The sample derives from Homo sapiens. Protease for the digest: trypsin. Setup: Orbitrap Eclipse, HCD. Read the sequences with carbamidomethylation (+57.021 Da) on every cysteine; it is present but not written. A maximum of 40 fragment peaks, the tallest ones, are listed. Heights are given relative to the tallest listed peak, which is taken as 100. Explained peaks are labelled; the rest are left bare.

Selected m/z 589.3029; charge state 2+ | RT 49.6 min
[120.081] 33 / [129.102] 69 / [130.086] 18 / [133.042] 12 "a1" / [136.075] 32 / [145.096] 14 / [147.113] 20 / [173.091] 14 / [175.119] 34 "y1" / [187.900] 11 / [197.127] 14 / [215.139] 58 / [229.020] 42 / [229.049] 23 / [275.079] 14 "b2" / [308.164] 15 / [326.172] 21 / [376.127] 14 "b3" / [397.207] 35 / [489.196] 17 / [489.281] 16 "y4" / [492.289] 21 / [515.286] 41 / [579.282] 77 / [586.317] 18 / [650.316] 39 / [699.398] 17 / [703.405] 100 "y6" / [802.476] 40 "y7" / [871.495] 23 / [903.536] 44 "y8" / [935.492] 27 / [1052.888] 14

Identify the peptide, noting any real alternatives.
CNTVTINLSR, probability 99%

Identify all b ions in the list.
b2 and b3.

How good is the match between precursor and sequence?
Error in ppm: -0.7 (calculated m/z 589.3033).

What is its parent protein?
Autophagy-related protein 2 homolog B (ATG2B, Q96BY7), residues 1295 to 1304.